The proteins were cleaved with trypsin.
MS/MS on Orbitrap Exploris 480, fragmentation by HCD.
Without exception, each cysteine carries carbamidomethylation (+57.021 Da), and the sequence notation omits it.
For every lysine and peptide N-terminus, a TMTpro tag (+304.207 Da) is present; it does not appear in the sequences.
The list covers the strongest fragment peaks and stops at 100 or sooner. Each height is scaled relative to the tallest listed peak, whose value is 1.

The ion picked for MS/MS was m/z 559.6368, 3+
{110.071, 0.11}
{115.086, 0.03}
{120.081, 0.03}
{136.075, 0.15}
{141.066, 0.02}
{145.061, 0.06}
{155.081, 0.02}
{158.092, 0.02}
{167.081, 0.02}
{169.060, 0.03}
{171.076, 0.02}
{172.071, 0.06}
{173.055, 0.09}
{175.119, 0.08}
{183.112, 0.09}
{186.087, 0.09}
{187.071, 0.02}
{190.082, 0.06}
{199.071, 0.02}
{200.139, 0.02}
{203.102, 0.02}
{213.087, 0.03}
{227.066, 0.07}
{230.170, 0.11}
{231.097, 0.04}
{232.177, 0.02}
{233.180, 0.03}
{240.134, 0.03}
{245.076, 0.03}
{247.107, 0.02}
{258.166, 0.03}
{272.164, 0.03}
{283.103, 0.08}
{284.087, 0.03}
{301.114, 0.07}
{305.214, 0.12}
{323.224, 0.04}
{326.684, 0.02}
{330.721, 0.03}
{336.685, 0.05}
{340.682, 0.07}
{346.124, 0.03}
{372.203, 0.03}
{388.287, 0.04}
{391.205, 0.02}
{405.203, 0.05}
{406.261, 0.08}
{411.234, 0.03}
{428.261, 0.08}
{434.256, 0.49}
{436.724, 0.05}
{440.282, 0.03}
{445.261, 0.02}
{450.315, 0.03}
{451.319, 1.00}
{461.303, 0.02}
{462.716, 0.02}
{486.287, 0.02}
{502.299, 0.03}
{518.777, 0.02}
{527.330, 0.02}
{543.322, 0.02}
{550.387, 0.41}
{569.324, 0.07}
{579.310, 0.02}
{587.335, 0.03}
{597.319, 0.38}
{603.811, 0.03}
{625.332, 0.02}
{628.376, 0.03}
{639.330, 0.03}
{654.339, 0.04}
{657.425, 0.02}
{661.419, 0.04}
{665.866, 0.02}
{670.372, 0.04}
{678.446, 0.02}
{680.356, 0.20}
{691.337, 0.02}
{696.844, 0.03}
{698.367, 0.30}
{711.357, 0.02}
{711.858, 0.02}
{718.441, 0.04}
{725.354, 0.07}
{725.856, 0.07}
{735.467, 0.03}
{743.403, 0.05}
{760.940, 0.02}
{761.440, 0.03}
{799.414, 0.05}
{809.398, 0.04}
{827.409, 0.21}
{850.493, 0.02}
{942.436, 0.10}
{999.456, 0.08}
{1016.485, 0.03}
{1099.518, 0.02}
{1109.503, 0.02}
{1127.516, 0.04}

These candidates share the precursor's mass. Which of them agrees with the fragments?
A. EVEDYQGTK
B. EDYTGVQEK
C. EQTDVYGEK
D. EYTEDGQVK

D, that is, EYTEDGQVK.

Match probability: 0.99
What each peak is:
136.075,Y immonium
145.061,int DG-CO
158.092,int GQ-CO
173.055,int DG
186.087,int GQ
203.102,int TE-CO
213.087,int TE-H2O
227.066,int ED-H2O
231.097,int TE
245.076,int ED
301.114,int DGQ
305.214,whole tag
346.124,int TED
406.261,a1
434.256,b1
451.319,y1
550.387,y2
569.324,a2
579.310,b2-H2O
597.319,b2
661.419,y3-NH3
670.372,a3
678.446,y3
680.356,b3-H2O
698.367,b3
718.441,y4-NH3
735.467,y4
799.414,a4
809.398,b4-H2O
827.409,b4
850.493,y5
942.436,b5
999.456,b6
1099.518,a7
1109.503,b7-H2O
1127.516,b7